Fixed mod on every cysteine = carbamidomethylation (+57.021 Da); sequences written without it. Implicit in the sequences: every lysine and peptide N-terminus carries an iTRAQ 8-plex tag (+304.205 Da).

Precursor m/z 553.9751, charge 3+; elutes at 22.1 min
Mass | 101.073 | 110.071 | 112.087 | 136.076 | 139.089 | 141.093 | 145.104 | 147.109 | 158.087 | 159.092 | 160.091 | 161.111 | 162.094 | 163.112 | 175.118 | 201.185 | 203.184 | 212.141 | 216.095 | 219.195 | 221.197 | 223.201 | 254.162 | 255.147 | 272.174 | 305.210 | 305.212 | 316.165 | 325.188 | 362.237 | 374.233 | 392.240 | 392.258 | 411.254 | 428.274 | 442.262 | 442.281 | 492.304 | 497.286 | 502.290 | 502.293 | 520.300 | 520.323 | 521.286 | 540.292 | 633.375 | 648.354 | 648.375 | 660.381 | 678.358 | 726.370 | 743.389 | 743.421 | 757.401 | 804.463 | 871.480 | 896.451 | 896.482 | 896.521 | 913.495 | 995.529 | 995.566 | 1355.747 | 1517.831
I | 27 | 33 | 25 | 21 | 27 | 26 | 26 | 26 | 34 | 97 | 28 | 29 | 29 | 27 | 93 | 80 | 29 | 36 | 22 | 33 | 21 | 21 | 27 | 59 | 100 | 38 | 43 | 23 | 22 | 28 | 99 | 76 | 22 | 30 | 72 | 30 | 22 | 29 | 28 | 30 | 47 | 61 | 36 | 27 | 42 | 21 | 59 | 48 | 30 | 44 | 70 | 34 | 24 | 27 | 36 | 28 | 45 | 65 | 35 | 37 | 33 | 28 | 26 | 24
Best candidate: SQQVGLWERPR, near certain, 99%
Molecular formula: C66[13C]7H118N23[15N]O20; Precursor error: -7.5 ppm; Cleavages seen: 9 of 10; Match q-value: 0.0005; Protein's organism: Felis catus
Fragment annotation: 175.118 y1, 272.174 y2, 428.274 y3, 743.389 y5, 913.495 y7, 392.240 b1, 520.300 b2, 648.354 b3, 804.463 b5, 743.421 b10 2+, 255.147 y2-NH3, 411.254 y3-NH3, 540.292 y4-NH3, 726.370 y5-NH3, 896.482 y7-NH3, 995.529 y8-NH3, 502.293 b2-H2O, 492.304 a2, 112.087 Imm-R-NH3, 159.092 Imm-W, 305.210 whole tag

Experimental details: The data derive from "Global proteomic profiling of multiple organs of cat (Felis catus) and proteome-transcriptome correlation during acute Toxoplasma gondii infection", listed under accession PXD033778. Sample from Felis catus. Experimental condition: time: 7 days post-infection. The proteins underwent trypsin digestion. The peptides were measured on TripleTOF 5600.